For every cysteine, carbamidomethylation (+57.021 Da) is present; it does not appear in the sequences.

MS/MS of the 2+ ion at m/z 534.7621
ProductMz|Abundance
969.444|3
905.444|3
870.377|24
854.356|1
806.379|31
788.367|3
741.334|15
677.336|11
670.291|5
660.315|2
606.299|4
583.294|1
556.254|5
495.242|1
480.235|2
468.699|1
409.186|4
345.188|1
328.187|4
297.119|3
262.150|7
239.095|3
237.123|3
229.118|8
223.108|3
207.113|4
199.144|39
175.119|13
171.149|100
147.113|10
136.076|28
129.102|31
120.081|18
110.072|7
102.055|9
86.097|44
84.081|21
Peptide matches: {"VVEANFM[Oxidation]SR": "confident, 99%"}
Mods: oxidation on M7; Molecular formula: C45H73N13O15S; Theoretical neutral mass: 1067.5070 Da; Precursor error: +2.5 ppm; Explained intensity: 64%; Bonds covered: 8 of 8; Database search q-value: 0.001; Precursor neutral mass: 1067.510 Da; Stretches of unproven order: none
What each peak is:
immonium E 102.055
immonium F 120.081
a2 171.149
y1 175.119
b2 199.144
VE internal 229.118
y2 262.150
b3 328.187
y3-CH4SO 345.188
y3 409.186
y4 556.254
y5-CH4SO 606.299
y5 670.291
y6-CH4SO 677.336
y6 741.334
y7-CH4SO 806.379
y7 870.377
y8-CH4SO 905.444
y8 969.444

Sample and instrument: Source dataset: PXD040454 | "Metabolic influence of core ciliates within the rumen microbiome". The origin of the sample is Capra hircus. Recorded for this sample: material: rumen fluid. Proteins were digested with trypsin. Acquisition instrument: Q Exactive HF.